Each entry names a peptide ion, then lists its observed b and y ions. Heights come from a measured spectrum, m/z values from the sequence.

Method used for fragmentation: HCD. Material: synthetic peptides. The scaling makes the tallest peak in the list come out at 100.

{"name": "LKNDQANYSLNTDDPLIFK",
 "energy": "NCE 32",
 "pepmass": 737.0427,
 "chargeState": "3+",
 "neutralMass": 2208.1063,
 "msms": [
  {"mz": 617.402, "intensity": 100, "ann": "y5"},
  {"mz": 294.181, "intensity": 47, "ann": "y2"},
  {"mz": 1062.547, "intensity": 45, "ann": "y9"},
  {"mz": 948.504, "intensity": 32, "ann": "y8"},
  {"mz": 784.395, "intensity": 28, "ann": "b7"},
  {"mz": 847.456, "intensity": 27, "ann": "y7"},
  {"mz": 732.429, "intensity": 21, "ann": "y6"},
  {"mz": 1034.490, "intensity": 21, "ann": "b9"},
  {"mz": 147.113, "intensity": 18, "ann": "y1"},
  {"mz": 407.265, "intensity": 18, "ann": "y3"},
  {"mz": 670.352, "intensity": 13, "ann": "b6"},
  {"mz": 947.458, "intensity": 12, "ann": "b8"},
  {"mz": 242.186, "intensity": 11, "ann": "b2"},
  {"mz": 1175.631, "intensity": 11, "ann": "y10"},
  {"mz": 474.233, "intensity": 9, "ann": "b8^2"},
  {"mz": 1262.663, "intensity": 9, "ann": "y11"},
  {"mz": 517.749, "intensity": 8, "ann": "b9^2"},
  {"mz": 599.315, "intensity": 7, "ann": "b5"},
  {"mz": 1147.574, "intensity": 7, "ann": "b10"},
  {"mz": 471.256, "intensity": 6, "ann": "b4"},
  {"mz": 356.229, "intensity": 4, "ann": "b3"},
  {"mz": 392.701, "intensity": 4, "ann": "b7^2"},
  {"mz": 520.349, "intensity": 3, "ann": "y4"},
  {"mz": 958.473, "intensity": 3, "ann": "b17^2"},
  {"mz": 1261.617, "intensity": 3, "ann": "b11"},
  {"mz": 984.471, "intensity": 2, "ann": "y17^2"},
  {"mz": 1048.518, "intensity": 2, "ann": "y18^2"},
  {"mz": 574.291, "intensity": 1, "ann": "b10^2"},
  {"mz": 631.312, "intensity": 1, "ann": "b11^2"},
  {"mz": 1425.726, "intensity": 1, "ann": "y12"}
]}

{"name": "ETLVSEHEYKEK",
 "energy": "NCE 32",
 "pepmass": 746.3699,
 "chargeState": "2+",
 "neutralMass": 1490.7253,
 "msms": [
  {"mz": 1049.490, "intensity": 100, "ann": "y8"},
  {"mz": 1148.558, "intensity": 40, "ann": "y9"},
  {"mz": 833.415, "intensity": 31, "ann": "y6"},
  {"mz": 231.098, "intensity": 30, "ann": "b2"},
  {"mz": 344.182, "intensity": 29, "ann": "b3"},
  {"mz": 567.314, "intensity": 24, "ann": "y4"},
  {"mz": 631.325, "intensity": 23, "ann": "y10^2"},
  {"mz": 574.783, "intensity": 20, "ann": "y9^2"},
  {"mz": 276.155, "intensity": 17, "ann": "y2"},
  {"mz": 696.356, "intensity": 17, "ann": "y5"},
  {"mz": 147.113, "intensity": 16, "ann": "y1"},
  {"mz": 525.249, "intensity": 15, "ann": "y8^2"},
  {"mz": 962.458, "intensity": 15, "ann": "y7"},
  {"mz": 1261.642, "intensity": 14, "ann": "y10"},
  {"mz": 681.849, "intensity": 12, "ann": "y11^2"},
  {"mz": 925.426, "intensity": 11, "ann": "b8"},
  {"mz": 404.250, "intensity": 10, "ann": "y3"},
  {"mz": 673.317, "intensity": 7, "ann": "b11^2"},
  {"mz": 796.384, "intensity": 7, "ann": "b7"},
  {"mz": 1088.490, "intensity": 7, "ann": "b9"},
  {"mz": 417.211, "intensity": 6, "ann": "y6^2"},
  {"mz": 443.250, "intensity": 5, "ann": "b4"},
  {"mz": 1216.584, "intensity": 5, "ann": "b10"},
  {"mz": 1345.627, "intensity": 3, "ann": "b11"},
  {"mz": 608.796, "intensity": 2, "ann": "b10^2"},
  {"mz": 481.733, "intensity": 1, "ann": "y7^2"},
  {"mz": 530.282, "intensity": 1, "ann": "b5"},
  {"mz": 1362.690, "intensity": 1, "ann": "y11"}
]}

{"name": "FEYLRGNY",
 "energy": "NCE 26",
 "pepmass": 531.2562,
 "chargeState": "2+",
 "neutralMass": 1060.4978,
 "msms": [
  {"mz": 785.394, "intensity": 100, "ann": "y6"},
  {"mz": 277.118, "intensity": 53, "ann": "b2"},
  {"mz": 622.331, "intensity": 20, "ann": "y5"},
  {"mz": 914.437, "intensity": 18, "ann": "y7"},
  {"mz": 509.247, "intensity": 16, "ann": "y4"},
  {"mz": 182.081, "intensity": 11, "ann": "y1"},
  {"mz": 880.431, "intensity": 8, "ann": "b7"},
  {"mz": 440.182, "intensity": 6, "ann": "b3"},
  {"mz": 393.201, "intensity": 5, "ann": "y6^2"},
  {"mz": 440.719, "intensity": 3, "ann": "b7^2"},
  {"mz": 709.367, "intensity": 3, "ann": "b5"},
  {"mz": 766.388, "intensity": 1, "ann": "b6"}
]}

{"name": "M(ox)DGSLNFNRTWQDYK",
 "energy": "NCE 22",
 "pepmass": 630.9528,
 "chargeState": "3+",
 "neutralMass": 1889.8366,
 "msms": [
  {"mz": 814.894, "intensity": 100, "ann": "y13^2"},
  {"mz": 872.408, "intensity": 55, "ann": "y14^2"},
  {"mz": 310.176, "intensity": 45, "ann": "y2"},
  {"mz": 686.326, "intensity": 45, "ann": "y10^2"},
  {"mz": 263.070, "intensity": 36, "ann": "b2"},
  {"mz": 786.384, "intensity": 36, "ann": "y12^2"},
  {"mz": 791.341, "intensity": 36, "ann": "b13^2"},
  {"mz": 742.868, "intensity": 27, "ann": "y11^2"},
  {"mz": 629.304, "intensity": 18, "ann": "y9^2"}
]}

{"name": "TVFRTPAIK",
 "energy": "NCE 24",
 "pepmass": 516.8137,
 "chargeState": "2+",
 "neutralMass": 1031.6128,
 "msms": [
  {"mz": 886.515, "intensity": 100, "ann": "b8"},
  {"mz": 147.113, "intensity": 82, "ann": "y1"},
  {"mz": 773.430, "intensity": 66, "ann": "b7"},
  {"mz": 832.504, "intensity": 38, "ann": "y7"},
  {"mz": 201.123, "intensity": 25, "ann": "b2"},
  {"mz": 260.197, "intensity": 21, "ann": "y2"},
  {"mz": 416.756, "intensity": 12, "ann": "y7^2"},
  {"mz": 387.219, "intensity": 10, "ann": "b7^2"},
  {"mz": 605.341, "intensity": 7, "ann": "b5"},
  {"mz": 443.761, "intensity": 6, "ann": "b8^2"},
  {"mz": 466.290, "intensity": 6, "ann": "y8^2"},
  {"mz": 529.334, "intensity": 5, "ann": "y5"},
  {"mz": 428.287, "intensity": 4, "ann": "y4"},
  {"mz": 504.293, "intensity": 3, "ann": "b4"},
  {"mz": 331.234, "intensity": 2, "ann": "y3"},
  {"mz": 348.192, "intensity": 2, "ann": "b3"},
  {"mz": 685.436, "intensity": 2, "ann": "y6"}
]}

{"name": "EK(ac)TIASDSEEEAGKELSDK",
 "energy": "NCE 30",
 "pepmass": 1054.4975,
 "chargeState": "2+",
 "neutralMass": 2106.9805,
 "msms": [
  {"mz": 1523.671, "intensity": 100, "ann": "y14"},
  {"mz": 1594.708, "intensity": 86, "ann": "y15"},
  {"mz": 401.203, "intensity": 70, "ann": "b3"},
  {"mz": 300.155, "intensity": 59, "ann": "b2"},
  {"mz": 776.415, "intensity": 50, "ann": "y7"},
  {"mz": 904.923, "intensity": 42, "ann": "y17^2"},
  {"mz": 1321.612, "intensity": 38, "ann": "y12"},
  {"mz": 847.452, "intensity": 36, "ann": "y8"},
  {"mz": 1436.639, "intensity": 35, "ann": "y13"},
  {"mz": 349.172, "intensity": 29, "ann": "y3"},
  {"mz": 462.256, "intensity": 29, "ann": "y4"},
  {"mz": 976.495, "intensity": 28, "ann": "y9"},
  {"mz": 797.858, "intensity": 26, "ann": "y15^2"},
  {"mz": 1105.537, "intensity": 25, "ann": "y10"},
  {"mz": 1808.840, "intensity": 21, "ann": "y17"},
  {"mz": 1707.792, "intensity": 20, "ann": "y16"},
  {"mz": 591.298, "intensity": 19, "ann": "y5"},
  {"mz": 854.400, "intensity": 18, "ann": "y16^2"},
  {"mz": 585.324, "intensity": 12, "ann": "b5"},
  {"mz": 1234.580, "intensity": 9, "ann": "y11"},
  {"mz": 262.140, "intensity": 8, "ann": "y2"},
  {"mz": 514.287, "intensity": 8, "ann": "b4"},
  {"mz": 147.113, "intensity": 7, "ann": "y1"},
  {"mz": 719.393, "intensity": 7, "ann": "y6"},
  {"mz": 762.339, "intensity": 6, "ann": "y14^2"}
]}

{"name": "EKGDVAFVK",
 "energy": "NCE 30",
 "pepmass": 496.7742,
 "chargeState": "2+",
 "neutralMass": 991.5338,
 "msms": [
  {"mz": 735.404, "intensity": 100, "ann": "y7"},
  {"mz": 147.113, "intensity": 33, "ann": "y1"},
  {"mz": 432.253, "intensity": 29, "ann": "y8^2"},
  {"mz": 246.181, "intensity": 22, "ann": "y2"},
  {"mz": 464.287, "intensity": 22, "ann": "y4"},
  {"mz": 563.355, "intensity": 17, "ann": "y5"},
  {"mz": 393.250, "intensity": 16, "ann": "y3"},
  {"mz": 678.382, "intensity": 8, "ann": "y6"},
  {"mz": 747.367, "intensity": 6, "ann": "b7"},
  {"mz": 258.145, "intensity": 3, "ann": "b2"},
  {"mz": 315.166, "intensity": 3, "ann": "b3"},
  {"mz": 430.193, "intensity": 3, "ann": "b4"},
  {"mz": 600.299, "intensity": 3, "ann": "b6"},
  {"mz": 846.436, "intensity": 3, "ann": "b8"}
]}

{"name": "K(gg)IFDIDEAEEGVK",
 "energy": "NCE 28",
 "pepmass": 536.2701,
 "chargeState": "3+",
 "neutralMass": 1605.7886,
 "msms": [
  {"mz": 632.325, "intensity": 100, "ann": "y6"},
  {"mz": 618.325, "intensity": 91, "ann": "b4"},
  {"mz": 561.288, "intensity": 59, "ann": "y5"},
  {"mz": 761.368, "intensity": 58, "ann": "y7"},
  {"mz": 876.395, "intensity": 52, "ann": "y8"},
  {"mz": 731.409, "intensity": 44, "ann": "b5"},
  {"mz": 846.436, "intensity": 38, "ann": "b6"},
  {"mz": 356.229, "intensity": 22, "ann": "b2"},
  {"mz": 432.245, "intensity": 22, "ann": "y4"},
  {"mz": 303.203, "intensity": 19, "ann": "y3"},
  {"mz": 975.478, "intensity": 15, "ann": "b7"},
  {"mz": 147.113, "intensity": 12, "ann": "y1"},
  {"mz": 503.298, "intensity": 11, "ann": "b3"},
  {"mz": 423.721, "intensity": 6, "ann": "b6^2"},
  {"mz": 438.701, "intensity": 6, "ann": "y8^2"},
  {"mz": 316.666, "intensity": 5, "ann": "y6^2"},
  {"mz": 309.666, "intensity": 4, "ann": "b4^2"},
  {"mz": 989.479, "intensity": 4, "ann": "y9"},
  {"mz": 246.181, "intensity": 3, "ann": "y2"},
  {"mz": 488.243, "intensity": 3, "ann": "b7^2"},
  {"mz": 1046.515, "intensity": 3, "ann": "b8"},
  {"mz": 1104.505, "intensity": 3, "ann": "y10"},
  {"mz": 495.243, "intensity": 2, "ann": "y9^2"},
  {"mz": 281.148, "intensity": 1, "ann": "y5^2"},
  {"mz": 366.208, "intensity": 1, "ann": "b5^2"},
  {"mz": 381.187, "intensity": 1, "ann": "y7^2"},
  {"mz": 523.761, "intensity": 1, "ann": "b8^2"},
  {"mz": 626.291, "intensity": 1, "ann": "y11^2"},
  {"mz": 1175.558, "intensity": 1, "ann": "b9"}
]}

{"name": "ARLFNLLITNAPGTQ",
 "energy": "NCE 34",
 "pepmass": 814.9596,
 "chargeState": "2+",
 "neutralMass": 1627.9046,
 "msms": [
  {"mz": 402.198, "intensity": 100, "ann": "y4"},
  {"mz": 1227.721, "intensity": 43, "ann": "b11"},
  {"mz": 1156.684, "intensity": 25, "ann": "b10"},
  {"mz": 147.076, "intensity": 24, "ann": "y1"},
  {"mz": 828.509, "intensity": 24, "ann": "b7"},
  {"mz": 941.593, "intensity": 22, "ann": "b8"},
  {"mz": 248.124, "intensity": 20, "ann": "y2"},
  {"mz": 473.235, "intensity": 13, "ann": "y5"},
  {"mz": 715.425, "intensity": 11, "ann": "b6"},
  {"mz": 614.364, "intensity": 8, "ann": "b11^2"},
  {"mz": 305.146, "intensity": 6, "ann": "y3"},
  {"mz": 1042.641, "intensity": 6, "ann": "b9"},
  {"mz": 602.341, "intensity": 5, "ann": "b5"},
  {"mz": 1381.795, "intensity": 5, "ann": "b13"},
  {"mz": 414.758, "intensity": 3, "ann": "b7^2"},
  {"mz": 488.298, "intensity": 3, "ann": "b4"},
  {"mz": 1482.843, "intensity": 3, "ann": "b14"},
  {"mz": 521.824, "intensity": 2, "ann": "b9^2"},
  {"mz": 341.230, "intensity": 1, "ann": "b3"},
  {"mz": 688.326, "intensity": 1, "ann": "y7"}
]}

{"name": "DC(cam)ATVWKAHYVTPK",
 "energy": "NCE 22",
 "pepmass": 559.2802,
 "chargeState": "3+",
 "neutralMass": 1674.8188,
 "msms": [
  {"mz": 700.888, "intensity": 100, "ann": "y12^2"},
  {"mz": 665.369, "intensity": 50, "ann": "y11^2"},
  {"mz": 276.065, "intensity": 29, "ann": "b2"},
  {"mz": 565.311, "intensity": 24, "ann": "y9^2"},
  {"mz": 614.846, "intensity": 18, "ann": "y10^2"},
  {"mz": 347.102, "intensity": 8, "ann": "b3"},
  {"mz": 535.248, "intensity": 8, "ann": "b9^2"},
  {"mz": 244.166, "intensity": 6, "ann": "y2"},
  {"mz": 607.345, "intensity": 6, "ann": "y5"},
  {"mz": 448.150, "intensity": 5, "ann": "b4"},
  {"mz": 472.272, "intensity": 4, "ann": "y8^2"},
  {"mz": 716.838, "intensity": 4, "ann": "b12^2"},
  {"mz": 372.706, "intensity": 3, "ann": "y6^2"},
  {"mz": 815.441, "intensity": 3, "ann": "y7"},
  {"mz": 147.113, "intensity": 2, "ann": "y1"},
  {"mz": 345.213, "intensity": 2, "ann": "y3"},
  {"mz": 408.224, "intensity": 2, "ann": "y7^2"},
  {"mz": 444.282, "intensity": 2, "ann": "y4"},
  {"mz": 616.779, "intensity": 2, "ann": "b10^2"},
  {"mz": 744.404, "intensity": 2, "ann": "y6"}
]}

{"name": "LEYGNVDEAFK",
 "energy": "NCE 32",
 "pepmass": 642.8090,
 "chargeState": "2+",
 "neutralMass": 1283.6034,
 "msms": [
  {"mz": 243.134, "intensity": 100, "ann": "b2"},
  {"mz": 1042.484, "intensity": 84, "ann": "y9"},
  {"mz": 879.421, "intensity": 59, "ann": "y8"},
  {"mz": 609.288, "intensity": 35, "ann": "y5"},
  {"mz": 494.261, "intensity": 23, "ann": "y4"},
  {"mz": 365.218, "intensity": 20, "ann": "y3"},
  {"mz": 708.356, "intensity": 19, "ann": "y6"},
  {"mz": 822.399, "intensity": 19, "ann": "y7"},
  {"mz": 294.181, "intensity": 18, "ann": "y2"},
  {"mz": 147.113, "intensity": 15, "ann": "y1"},
  {"mz": 1171.527, "intensity": 12, "ann": "y10"},
  {"mz": 521.746, "intensity": 6, "ann": "y9^2"}
]}

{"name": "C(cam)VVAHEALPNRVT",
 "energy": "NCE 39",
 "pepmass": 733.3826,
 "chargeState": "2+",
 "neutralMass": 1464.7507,
 "msms": [
  {"mz": 260.106, "intensity": 100, "ann": "b2"},
  {"mz": 586.331, "intensity": 54, "ann": "y5"},
  {"mz": 770.452, "intensity": 54, "ann": "y7"},
  {"mz": 899.495, "intensity": 48, "ann": "y8"},
  {"mz": 110.071, "intensity": 43, "ann": "imm. H"},
  {"mz": 359.175, "intensity": 40, "ann": "b3"},
  {"mz": 1036.553, "intensity": 33, "ann": "y9"},
  {"mz": 1107.591, "intensity": 30, "ann": "y10"},
  {"mz": 699.415, "intensity": 18, "ann": "y6"},
  {"mz": 1206.659, "intensity": 17, "ann": "y11"},
  {"mz": 450.251, "intensity": 14, "ann": "y8^2"},
  {"mz": 518.780, "intensity": 11, "ann": "y9^2"},
  {"mz": 567.271, "intensity": 10, "ann": "b5"},
  {"mz": 430.212, "intensity": 9, "ann": "b4"},
  {"mz": 696.313, "intensity": 9, "ann": "b6"},
  {"mz": 767.350, "intensity": 8, "ann": "b7"},
  {"mz": 624.319, "intensity": 5, "ann": "b11^2"},
  {"mz": 880.435, "intensity": 5, "ann": "b8"},
  {"mz": 375.235, "intensity": 4, "ann": "y3"},
  {"mz": 489.278, "intensity": 3, "ann": "y4"},
  {"mz": 120.066, "intensity": 2, "ann": "y1"},
  {"mz": 384.179, "intensity": 2, "ann": "b7^2"},
  {"mz": 554.299, "intensity": 2, "ann": "y10^2"},
  {"mz": 219.134, "intensity": 1, "ann": "y2"}
]}

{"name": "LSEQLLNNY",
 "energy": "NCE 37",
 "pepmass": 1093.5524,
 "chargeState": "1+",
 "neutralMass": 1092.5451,
 "msms": [
  {"mz": 458.225, "intensity": 100, "ann": "b4"},
  {"mz": 201.123, "intensity": 38, "ann": "b2"},
  {"mz": 330.166, "intensity": 28, "ann": "b3"},
  {"mz": 571.309, "intensity": 28, "ann": "b5"},
  {"mz": 296.124, "intensity": 9, "ann": "y2"},
  {"mz": 182.081, "intensity": 6, "ann": "y1"},
  {"mz": 410.167, "intensity": 3, "ann": "y3"},
  {"mz": 684.393, "intensity": 2, "ann": "b6"}
]}